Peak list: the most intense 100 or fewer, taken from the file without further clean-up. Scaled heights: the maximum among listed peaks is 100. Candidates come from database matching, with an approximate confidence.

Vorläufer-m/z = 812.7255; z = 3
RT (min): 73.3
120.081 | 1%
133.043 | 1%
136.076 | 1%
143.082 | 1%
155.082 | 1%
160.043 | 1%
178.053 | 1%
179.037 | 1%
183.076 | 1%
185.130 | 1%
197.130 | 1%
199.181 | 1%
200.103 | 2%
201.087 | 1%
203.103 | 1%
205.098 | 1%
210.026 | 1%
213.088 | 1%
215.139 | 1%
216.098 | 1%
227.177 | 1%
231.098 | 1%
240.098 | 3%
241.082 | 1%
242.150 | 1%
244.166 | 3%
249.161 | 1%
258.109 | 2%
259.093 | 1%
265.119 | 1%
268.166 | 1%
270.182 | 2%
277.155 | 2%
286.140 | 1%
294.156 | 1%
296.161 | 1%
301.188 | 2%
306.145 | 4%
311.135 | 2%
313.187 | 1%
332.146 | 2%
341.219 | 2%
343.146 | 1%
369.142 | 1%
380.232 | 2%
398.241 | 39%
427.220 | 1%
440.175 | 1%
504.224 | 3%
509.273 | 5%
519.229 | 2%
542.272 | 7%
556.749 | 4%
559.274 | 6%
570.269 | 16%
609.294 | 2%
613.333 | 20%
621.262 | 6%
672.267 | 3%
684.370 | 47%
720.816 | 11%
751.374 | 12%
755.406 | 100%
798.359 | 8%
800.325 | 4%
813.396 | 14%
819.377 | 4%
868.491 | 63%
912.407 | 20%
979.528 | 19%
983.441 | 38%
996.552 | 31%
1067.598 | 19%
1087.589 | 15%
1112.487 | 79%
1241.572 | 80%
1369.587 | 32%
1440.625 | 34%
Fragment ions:
244.166 → y2 +PK
301.188 → y3 +G
398.241 → y4 +P
613.333 → y6 +SQ
684.370 → y7 +A
755.406 → y8 +A
868.491 → y9 +L
996.552 → y10 +Q
286.140 → b3 +GDI
570.269 → b5 +FH
798.359 → b7 +PM
912.407 → b8 +N
983.441 → b9 +A
1112.487 → b10 +E
556.749 → b10++
621.262 → b11++ +E
1369.587 → b12 +Q
1440.625 → b13 +A
720.816 → b13++
380.232 → y4-H2O
509.273 → y5-NH3
979.528 → y10-NH3
542.272 → a5
143.082 → internal AA
155.082 → internal PG
183.076 → internal AE-H2O
185.130 → internal LA
200.103 → internal QA
201.087 → internal AE
216.098 → internal SQ
231.098 → internal EE-CO
240.098 → internal EQ-H2O
241.082 → internal EE-H2O
242.150 → internal QL
258.109 → internal EQ
259.093 → internal EE
313.187 → internal AQL
343.146 → internal PMN
672.267 → internal PMNAEE
120.081 → F immonium
Peptide candidates: {"GDIFHPMNAEEQAQLAASQPGPK": "high, 99%"}
Elemental formula: C105H162N30O35S
Mass error: +0.3 ppm
Matched intensity: 76%
Bonds covered: 16 of 22
Protein match: Perilipin-4 (PLIN4, Q96Q06)
Protein positions: 1160-1182
Measured neutral mass: 2435.155 Da
Residues the ladder does not order: G1-I3, F4-H5, P6-M7, S18-Q19, P22-K23

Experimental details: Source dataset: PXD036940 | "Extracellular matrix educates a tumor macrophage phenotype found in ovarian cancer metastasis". This sample is of Homo sapiens origin. Sample details: clinical group: ovarian cancer metastasis; extract: ECM enrichment, urea solubilization, trypsin digest. Enzymatic digestion was performed using trypsin. Acquisition was done on Q Exactive.